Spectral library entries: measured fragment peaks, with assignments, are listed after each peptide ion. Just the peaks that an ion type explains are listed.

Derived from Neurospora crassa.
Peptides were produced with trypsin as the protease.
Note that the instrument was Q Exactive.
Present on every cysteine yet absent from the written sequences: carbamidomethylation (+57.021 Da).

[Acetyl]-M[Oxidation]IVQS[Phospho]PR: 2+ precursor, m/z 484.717
[190.0530:1.000] = b1+
[681.4050:0.475] = y6-H3PO4+
[272.1720:0.452] = y2+
[568.3210:0.333] = y5-H3PO4+
[175.1190:0.332] = y1+
[469.2520:0.183] = y4-H3PO4+
[303.1380:0.116] = b2+
[185.1640:0.099] = internal IV-CO
[254.1630:0.076] = y2-H2O+
[112.0880:0.075] = imm R-NH3
[162.0590:0.072] = a1+
[255.1470:0.072] = y2-NH3+
[341.1960:0.064] = y3-H3PO4+
[158.0930:0.057] = y1-NH3+
[213.1610:0.029] = internal IV
[101.0720:0.028] = imm Q
[550.2070:0.028] = y4-NH3+
[779.3900:0.022] = y6+
[666.2920:0.021] = y5+
[157.1100:0.019] = y1-H2O+
[275.1440:0.018] = a2+
Confidence in the match: near certain

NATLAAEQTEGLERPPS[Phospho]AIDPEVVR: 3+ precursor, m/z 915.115
[599.3520:1.000] = y5+
[269.1250:0.368] = b3-H2O+
[186.0880:0.178] = b2+
[175.1190:0.120] = y1+
[382.2090:0.110] = b4-H2O+
[158.0930:0.109] = a2+
[287.1350:0.107] = b3+
[1088.0570:0.085] = y20-H3PO4++
[1123.5830:0.082] = y21-H3PO4++
[808.9410:0.076] = y15-H3PO4++
[373.2560:0.067] = y3+
[187.1450:0.056] = internal TL-CO
[215.1390:0.055] = internal TL
[1052.5420:0.053] = y19-H3PO4++
[923.9900:0.052] = y17-H3PO4++
[988.5140:0.050] = y18-H3PO4++ isotope
[268.1650:0.048] = internal ATL-H2O
[1161.6310:0.046] = y11-H3PO4+
[286.1770:0.044] = internal ATL
[659.3690:0.037] = y12-H3PO4++
[873.4680:0.036] = y16-H3PO4++
[988.0180:0.036] = y18-H3PO4++
[581.3370:0.035] = y5-H2O+
[453.2450:0.035] = b5-H2O+
[471.2580:0.034] = b5+
[169.0610:0.030] = b2-NH3+
[454.2300:0.030] = b5-NH3+
[898.5000:0.027] = y8+
[326.1710:0.025] = internal IDP
[197.1290:0.024] = internal TL-H2O
[524.2840:0.024] = b6-H2O+
[102.0560:0.021] = imm E
[714.3810:0.021] = y6+
[173.0920:0.021] = internal AT
[259.1400:0.021] = a3+
[357.2150:0.020] = internal ATLA
[185.1290:0.020] = internal LA
[383.2030:0.020] = internal ERP
[227.1030:0.019] = internal PE
[723.8900:0.019] = y13-H3PO4++
[274.1870:0.018] = y2+
[143.0820:0.018] = internal AA
[525.2680:0.018] = b6-NH3+
[857.9240:0.016] = y15++
[201.0870:0.015] = internal AE
[1230.6340:0.015] = y23-H3PO4++
[630.3060:0.014] = y11++
[542.2940:0.014] = b6+
[115.0870:0.013] = internal AA-CO
[443.2630:0.012] = a5+
[967.5180:0.012] = y9-H3PO4+
Confidence in the match: near certain

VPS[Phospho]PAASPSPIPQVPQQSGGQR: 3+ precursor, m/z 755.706
[226.1190:1.000] = internal PQ
[857.4240:0.970] = y8+
[856.3620:0.262] = b9-H2O+
[325.1870:0.258] = internal PQV
[1181.6040:0.205] = y11+
[429.2160:0.156] = y8++
[672.2760:0.134] = b7-H2O+
[198.1240:0.115] = internal PQ-CO
[956.4930:0.111] = y9+
[1084.5170:0.102] = b11+
[632.3120:0.092] = y6+
[504.2580:0.076] = y5+
[603.2540:0.072] = b6+
[183.1490:0.072] = internal PI-CO
[505.2790:0.066] = b6-H3PO4+
[591.3070:0.053] = y11++
[175.1190:0.050] = y1+
[690.2830:0.049] = b7+
[760.3660:0.049] = y7+
[354.1780:0.045] = internal PQQ
[840.3980:0.045] = y8-NH3+
[167.0820:0.042] = internal SP-H2O
[420.7020:0.041] = y8-NH3++
[532.2190:0.038] = b5+
[417.2220:0.035] = y4+
[395.2290:0.031] = internal PSPI
[1066.5120:0.031] = b11-H2O+
[986.5400:0.031] = b11-H3PO4+
[364.1290:0.030] = b3+
[478.7520:0.027] = y9++
[371.6830:0.026] = y7-H2O++
[615.2900:0.025] = y6-NH3+
[575.2610:0.025] = a6+
[743.3500:0.024] = y7-NH3+
[185.0920:0.023] = internal SP
[839.4110:0.022] = y8-H2O+
[433.1500:0.021] = internal PS[Phospho]PA
[582.7940:0.020] = y11-NH3++
[211.1450:0.016] = internal PI
[101.0720:0.015] = imm Q
[874.3810:0.014] = b9+
[265.0580:0.014] = internal PS[Phospho]
[327.1670:0.014] = internal PAAS
[197.1290:0.013] = b2+
Confidence in the match: near certain

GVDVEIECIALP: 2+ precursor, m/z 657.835
[116.0710:1.000] = y1+
[129.1030:0.602] = a2+
[272.1250:0.170] = b3+
[157.0970:0.128] = b2+
[102.0550:0.114] = imm E
[229.1550:0.089] = y2+
[133.0430:0.055] = imm C(cam)
[371.1950:0.049] = b4+
[343.2000:0.049] = a4+
[500.2310:0.028] = b5+
Confidence in the match: near certain

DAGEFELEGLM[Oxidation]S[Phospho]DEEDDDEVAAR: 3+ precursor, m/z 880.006
[120.0810:1.000] = imm F
[175.1190:0.719] = y1+
[187.0720:0.623] = b2+
[317.1930:0.474] = y3+
[244.0930:0.354] = b3+
[890.3870:0.342] = y8+
[159.0770:0.337] = a2+
[102.0560:0.270] = imm E
[660.3370:0.255] = y6+
[416.2640:0.227] = y4+
[775.3610:0.227] = y7+
[545.3060:0.221] = y5+
[1019.4210:0.197] = y9+
[216.0990:0.185] = a3+
[246.1570:0.171] = y2+
[158.0930:0.161] = y1-NH3+
[345.1430:0.133] = a4+
[373.1370:0.133] = b4+
[258.1100:0.107] = internal AGE
[300.1590:0.101] = internal LEG
Confidence in the match: near certain

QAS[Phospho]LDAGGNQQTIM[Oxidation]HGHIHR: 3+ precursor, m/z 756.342
[175.1190:1.000] = y1+
[110.0720:0.658] = imm H
[619.3450:0.487] = y5+
[312.1780:0.465] = y2+
[839.4390:0.413] = y7-CH4SO+
[101.0710:0.313] = a1+
[172.1080:0.281] = a2+
[269.1250:0.234] = b3-H3PO4+
[183.0770:0.223] = b2-NH3+
[425.2640:0.213] = y3+
[200.1030:0.206] = b2+
[182.0930:0.189] = b2-H2O+
[1053.5740:0.187] = y9-CH4SO+
[562.3300:0.180] = y4+
[769.3920:0.178] = y14-CH4SO++
[804.9070:0.170] = y15-CH4SO++
[801.3920:0.158] = y14++
[903.4330:0.142] = y7+
[952.5270:0.138] = y8-CH4SO+
[836.9050:0.126] = y15++
[894.4250:0.111] = y16++
[112.0870:0.108] = imm R-NH3
[244.0920:0.101] = internal DAG
[158.0920:0.099] = y1-NH3+
[350.0740:0.098] = b3-NH3+
[378.7060:0.094] = y6++
[1117.5620:0.094] = y9+
[577.1980:0.090] = b5-H2O+
[744.3600:0.067] = y12++
[157.1090:0.065] = y1-H2O+
Confidence in the match: near certain